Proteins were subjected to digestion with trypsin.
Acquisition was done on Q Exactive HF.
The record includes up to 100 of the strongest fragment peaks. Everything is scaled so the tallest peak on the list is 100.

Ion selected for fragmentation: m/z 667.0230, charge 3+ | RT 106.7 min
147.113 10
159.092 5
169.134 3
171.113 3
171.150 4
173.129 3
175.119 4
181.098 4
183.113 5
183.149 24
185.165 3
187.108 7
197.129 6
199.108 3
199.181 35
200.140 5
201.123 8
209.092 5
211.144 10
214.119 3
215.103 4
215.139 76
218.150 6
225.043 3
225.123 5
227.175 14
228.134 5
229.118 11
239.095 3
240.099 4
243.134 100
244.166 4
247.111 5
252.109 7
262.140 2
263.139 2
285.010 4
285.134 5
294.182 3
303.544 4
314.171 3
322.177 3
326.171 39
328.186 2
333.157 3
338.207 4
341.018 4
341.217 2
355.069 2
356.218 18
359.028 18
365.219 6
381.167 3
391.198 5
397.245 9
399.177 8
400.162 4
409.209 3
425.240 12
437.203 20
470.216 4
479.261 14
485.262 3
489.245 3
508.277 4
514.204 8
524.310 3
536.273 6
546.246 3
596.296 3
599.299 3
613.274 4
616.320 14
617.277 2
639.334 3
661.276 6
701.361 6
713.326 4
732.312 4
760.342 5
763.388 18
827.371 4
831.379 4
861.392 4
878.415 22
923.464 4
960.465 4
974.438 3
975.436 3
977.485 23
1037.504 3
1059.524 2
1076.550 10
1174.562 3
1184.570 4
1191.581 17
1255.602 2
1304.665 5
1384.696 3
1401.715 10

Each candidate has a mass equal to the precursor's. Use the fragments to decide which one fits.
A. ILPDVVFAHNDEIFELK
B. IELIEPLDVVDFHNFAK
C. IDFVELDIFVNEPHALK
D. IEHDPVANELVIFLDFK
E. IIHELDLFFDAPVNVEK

The answer is B, IELIEPLDVVDFHNFAK.

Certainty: very strong
Peak identities: y1 at 147.113 | y2 at 218.150 | y3 at 365.219 | y3++ at 183.113 | y4 at 479.261 | y5 at 616.320 | y6 at 763.388 | y7 at 878.415 | y8 at 977.485 | y8++ at 489.245 | y9 at 1076.550 | y10 at 1191.581 | y10++ at 596.296 | y11 at 1304.665 | y12 at 1401.715 | y12++ at 701.361 | b2 at 243.134 | b3 at 356.218 | y2-H2O at 200.140 | y2-NH3 at 201.123 | y5-NH3 at 599.299 | y7-NH3 at 861.392 | y8-NH3 at 960.465 | y9-NH3 at 1059.524 | y10-NH3 at 1174.562 | y12-NH3 at 1384.696 | b2-H2O at 225.123 | b3-H2O at 338.207 | a2 at 215.139 | int PL-CO at 183.149 | int DV-CO at 187.108 | int LI-CO at 199.181 | int PL at 211.144 | int DV at 215.103 | int LI at 227.175 | int LD at 229.118 | int HN at 252.109 | int FH at 285.134 | int DVV at 314.171 | int PLD at 326.171 | int LDV at 328.186 | int NFA at 333.157 | int FHN at 399.177 | int DFH at 400.162 | int PLDV at 425.240 | int HNFA at 470.216 | int ELIE at 485.262 | int DFHN at 514.204 | int PLDVV at 524.310 | int FHNF at 546.246 | int PLDVVD at 639.334